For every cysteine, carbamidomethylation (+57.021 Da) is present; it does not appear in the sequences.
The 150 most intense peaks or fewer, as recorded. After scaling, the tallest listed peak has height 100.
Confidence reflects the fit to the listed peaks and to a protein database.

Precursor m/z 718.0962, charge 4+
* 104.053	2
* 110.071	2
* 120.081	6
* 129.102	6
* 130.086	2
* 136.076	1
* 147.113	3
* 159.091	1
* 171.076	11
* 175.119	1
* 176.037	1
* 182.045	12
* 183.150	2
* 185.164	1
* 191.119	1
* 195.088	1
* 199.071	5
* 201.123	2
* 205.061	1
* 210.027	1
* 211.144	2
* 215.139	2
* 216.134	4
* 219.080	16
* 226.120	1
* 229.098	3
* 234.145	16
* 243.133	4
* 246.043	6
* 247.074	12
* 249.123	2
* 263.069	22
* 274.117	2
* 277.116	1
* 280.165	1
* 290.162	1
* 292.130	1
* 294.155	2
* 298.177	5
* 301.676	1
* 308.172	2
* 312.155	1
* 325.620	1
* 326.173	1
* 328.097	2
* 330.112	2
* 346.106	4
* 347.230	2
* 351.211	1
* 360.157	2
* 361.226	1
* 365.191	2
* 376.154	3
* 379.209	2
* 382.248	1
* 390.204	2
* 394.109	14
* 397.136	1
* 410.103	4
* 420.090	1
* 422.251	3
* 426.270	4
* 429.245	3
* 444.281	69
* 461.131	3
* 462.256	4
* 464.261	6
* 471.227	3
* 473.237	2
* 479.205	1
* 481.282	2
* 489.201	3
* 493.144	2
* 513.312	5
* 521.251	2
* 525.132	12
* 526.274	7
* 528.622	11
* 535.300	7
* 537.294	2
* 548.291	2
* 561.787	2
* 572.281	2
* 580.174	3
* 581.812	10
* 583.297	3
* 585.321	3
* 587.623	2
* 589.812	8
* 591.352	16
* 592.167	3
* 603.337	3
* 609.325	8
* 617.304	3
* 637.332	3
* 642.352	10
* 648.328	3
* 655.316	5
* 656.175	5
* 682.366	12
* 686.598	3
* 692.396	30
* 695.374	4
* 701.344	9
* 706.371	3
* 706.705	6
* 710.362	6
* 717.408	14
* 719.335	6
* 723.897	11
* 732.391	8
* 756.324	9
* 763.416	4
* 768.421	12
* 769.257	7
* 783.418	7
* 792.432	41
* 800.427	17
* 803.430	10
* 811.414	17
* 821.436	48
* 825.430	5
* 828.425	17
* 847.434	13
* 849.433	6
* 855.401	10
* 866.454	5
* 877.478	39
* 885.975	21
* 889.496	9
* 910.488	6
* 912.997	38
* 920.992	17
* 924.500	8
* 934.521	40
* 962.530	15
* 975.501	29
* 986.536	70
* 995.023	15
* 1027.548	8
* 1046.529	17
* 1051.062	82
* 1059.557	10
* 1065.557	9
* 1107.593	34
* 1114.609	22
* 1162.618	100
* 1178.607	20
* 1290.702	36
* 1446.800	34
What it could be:
#1 DM[+15.9949]M[+15.9949]DMLEFAGLHGVKPMIETFPLSK: 0.90
#2 DM[+15.9949]MDM[+15.9949]LEFAGLHGVKPMIETFPLSK: 0.05
Localization is not certain.
Elemental formula: C127H201N29O38S4
Calculated monoisotopic mass: 2868.3570 Da
Error: -0.5 ppm
Bonds covered: 21 of 24
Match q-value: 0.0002
From protein: Enoyl reductase (ER) domain-containing protein (PPAR00522_LOCUS15430, A0A7S0VAU5)
Measured neutral mass: 2868.356 Da
Labelled peaks under the best match:
m/z 104.053: immonium M
m/z 110.071: immonium H
m/z 120.081: immonium F
m/z 129.102: y1-H2O
m/z 130.086: y1-NH3
m/z 147.113: y1
m/z 183.150: internal PL-CO
m/z 195.088: internal HG
m/z 199.071: b2-CH4SO
m/z 201.123: internal LS
m/z 211.144: internal PL
m/z 215.139: internal LE-CO
m/z 216.134: y2-H2O
m/z 219.080: internal DM-CO
m/z 229.098: internal PM
m/z 234.145: y2
m/z 243.133: internal LE
m/z 247.074: internal DM
m/z 249.123: internal TF
m/z 263.069: b2
m/z 277.116: internal EF
m/z 280.165: internal PLS-H2O
m/z 294.155: internal HGV
m/z 298.177: internal PLS
m/z 308.172: internal GLH
m/z 346.106: b3-CH4SO
m/z 347.230: y3
m/z 360.157: internal DML
m/z 365.191: internal GLHG
m/z 379.209: internal AGLH
m/z 390.204: internal LEF
m/z 394.109: internal M[+15.9949]DM
m/z 410.103: b3
m/z 422.251: internal HGVK
m/z 426.270: y4-H2O
m/z 444.281: y4
m/z 461.131: b4-CH4SO
m/z 471.227: internal PMIE
m/z 489.201: internal DMLE
m/z 525.132: b4
m/z 528.622: y14^3
m/z 581.812: y10^2
m/z 585.321: y16^3
m/z 591.352: y5
m/z 656.175: b5
m/z 692.396: y6
m/z 723.897: y13^2
m/z 769.257: b6
m/z 783.418: y14-H2O^2
m/z 792.432: y14^2
m/z 803.430: y7-H2O
m/z 821.436: y7
m/z 877.478: y16^2
m/z 912.997: y17^2
m/z 934.521: y8
m/z 986.536: y18^2
m/z 1051.062: y19^2
m/z 1065.557: y9
m/z 1107.593: y20^2
m/z 1162.618: y10
m/z 1290.702: y11
m/z 1446.800: y13

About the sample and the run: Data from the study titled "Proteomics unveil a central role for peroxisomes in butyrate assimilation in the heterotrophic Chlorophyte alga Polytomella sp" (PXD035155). Species sampled: Polytomella sp. SAG 198.80. Recorded for this sample: strain: SAG 198.80; material: cells; medium: HAP medium with acetate (1 gC/L); time: exponential growth phase. Protease: trypsin. Acquisition instrument: Q Exactive HF.